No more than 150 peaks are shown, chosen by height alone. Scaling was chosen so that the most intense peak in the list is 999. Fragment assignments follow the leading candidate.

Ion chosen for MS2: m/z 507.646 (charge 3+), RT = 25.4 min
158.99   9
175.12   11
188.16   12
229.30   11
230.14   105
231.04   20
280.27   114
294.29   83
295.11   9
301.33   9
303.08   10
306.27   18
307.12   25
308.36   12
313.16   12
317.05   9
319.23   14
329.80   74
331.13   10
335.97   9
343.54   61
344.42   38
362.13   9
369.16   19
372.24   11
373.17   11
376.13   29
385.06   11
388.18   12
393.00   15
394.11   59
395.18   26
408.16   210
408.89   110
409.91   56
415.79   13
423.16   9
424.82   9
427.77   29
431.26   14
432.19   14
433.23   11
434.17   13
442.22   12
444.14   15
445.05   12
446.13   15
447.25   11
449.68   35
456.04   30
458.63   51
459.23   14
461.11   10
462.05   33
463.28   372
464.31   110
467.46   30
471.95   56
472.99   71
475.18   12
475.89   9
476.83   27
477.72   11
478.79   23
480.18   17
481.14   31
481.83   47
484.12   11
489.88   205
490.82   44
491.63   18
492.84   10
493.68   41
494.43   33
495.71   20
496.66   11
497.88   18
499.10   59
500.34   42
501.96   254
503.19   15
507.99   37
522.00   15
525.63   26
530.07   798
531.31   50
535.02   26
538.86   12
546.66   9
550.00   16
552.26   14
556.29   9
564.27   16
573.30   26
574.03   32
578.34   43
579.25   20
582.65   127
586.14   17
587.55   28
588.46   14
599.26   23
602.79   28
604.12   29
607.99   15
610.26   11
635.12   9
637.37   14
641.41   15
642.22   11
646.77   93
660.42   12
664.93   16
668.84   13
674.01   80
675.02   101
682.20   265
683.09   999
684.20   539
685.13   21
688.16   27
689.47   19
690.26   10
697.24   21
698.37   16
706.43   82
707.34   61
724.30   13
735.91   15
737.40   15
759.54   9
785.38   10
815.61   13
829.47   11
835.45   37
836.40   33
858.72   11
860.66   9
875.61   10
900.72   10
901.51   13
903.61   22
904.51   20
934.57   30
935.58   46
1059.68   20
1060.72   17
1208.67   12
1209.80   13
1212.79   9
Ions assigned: 376.13 = y1+, 463.28 = y2+, 578.34 = y3+, 706.43 = y4+, 835.45 = y5+, 934.57 = y6+, 587.55 = b1+, 294.29 = b1++, 408.16 = b3++, 530.07 = b5++, 573.30 = b6++, 501.96 = p-H2O+++, 464.31 = y2+ 13C, 579.25 = y3+ 13C, 588.46 = b1+ 13C
Interpretation: [TMT6plex]-K[TMT6plex]VEQDSK[TMT6plex]
Probability correct: 99%
Runners-up: none in contention
Formula: C58[13C]12H120N13[15N]3O20
Matched intensity: 29%
Bonds covered: 6 of 6
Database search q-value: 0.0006
Source protein: PHD finger protein 3 (PHF3, Q92576)

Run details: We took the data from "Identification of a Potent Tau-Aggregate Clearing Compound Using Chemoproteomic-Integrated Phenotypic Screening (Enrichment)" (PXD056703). Organism of origin: Homo sapiens. Chemoproteomic target identification for a tau-aggregate clearing compound: SH-SY5Y cells were treated with photoaffinity/alkyne probe compounds with or without excess competitor compound, and probe-labelled proteins were enriched and quantified by TMT multiplexing. The study aims to find the protein targets (e.g. ER thioredoxin-domain proteins) that mediate tau aggregate clearance. The sample: strain: SH-SY5Y; material: cell lysate; extract: streptavidin enrichment of probe-labelled proteins. Proteolytic enzyme: trypsin. Run on Orbitrap Fusion Lumos, fragmented with CID. Fragments were measured at unit resolution, so match them within 0.5 m/z.